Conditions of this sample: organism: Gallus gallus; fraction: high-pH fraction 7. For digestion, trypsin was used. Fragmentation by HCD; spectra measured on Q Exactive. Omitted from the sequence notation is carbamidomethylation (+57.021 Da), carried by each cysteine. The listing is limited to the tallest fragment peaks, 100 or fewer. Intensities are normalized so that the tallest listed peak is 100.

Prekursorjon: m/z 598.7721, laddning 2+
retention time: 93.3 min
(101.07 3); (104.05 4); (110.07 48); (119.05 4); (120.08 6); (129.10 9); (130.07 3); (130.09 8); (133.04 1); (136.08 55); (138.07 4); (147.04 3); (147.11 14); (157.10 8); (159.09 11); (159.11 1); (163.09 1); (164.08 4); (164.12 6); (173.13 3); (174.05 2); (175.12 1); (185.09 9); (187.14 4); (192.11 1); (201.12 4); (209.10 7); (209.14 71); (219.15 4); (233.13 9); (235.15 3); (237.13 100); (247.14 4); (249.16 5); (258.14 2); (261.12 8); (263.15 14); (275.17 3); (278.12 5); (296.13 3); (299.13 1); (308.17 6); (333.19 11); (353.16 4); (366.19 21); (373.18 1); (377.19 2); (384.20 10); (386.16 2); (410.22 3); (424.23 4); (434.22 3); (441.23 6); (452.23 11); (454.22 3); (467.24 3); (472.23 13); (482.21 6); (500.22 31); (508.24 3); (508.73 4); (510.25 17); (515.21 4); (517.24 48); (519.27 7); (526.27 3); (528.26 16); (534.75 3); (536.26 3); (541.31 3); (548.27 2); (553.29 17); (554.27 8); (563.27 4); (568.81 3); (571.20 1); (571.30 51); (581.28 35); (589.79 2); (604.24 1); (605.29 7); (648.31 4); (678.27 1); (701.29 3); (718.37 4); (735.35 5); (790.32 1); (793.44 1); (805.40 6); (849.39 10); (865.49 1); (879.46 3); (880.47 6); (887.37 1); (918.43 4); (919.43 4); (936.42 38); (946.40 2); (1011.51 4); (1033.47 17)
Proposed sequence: YPSNSEWWK, near certain
PTMs: none
Molecular formula: C57H73N13O16
Precursor mass error: -0.1 ppm
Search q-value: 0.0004
Protein match: 2-hydroxyacyl-CoA lyase 1 (HACL1, A0A8V0XEK2)
Species: Gallus gallus
Precursor neutral mass: 1195.530 Da
Peak assignments: 147.11 is y1, 333.19 is y2, 519.27 is y3, 648.31 is y4, 735.35 is y5, 849.39 is y6, 936.42 is y7, 1033.47 is y8, 517.24 is y8^2+, 261.12 is b2, 678.27 is b6, 129.10 is y1-18, 130.09 is y1-17, 508.24 is y8-18^2+, 508.73 is y8-17^2+, 233.13 is a2, 299.13 is internal-PSN, 515.21 is internal-PSNSE, 701.29 is internal-PSNSEW, 136.08 is immonium Y, 159.09 is immonium W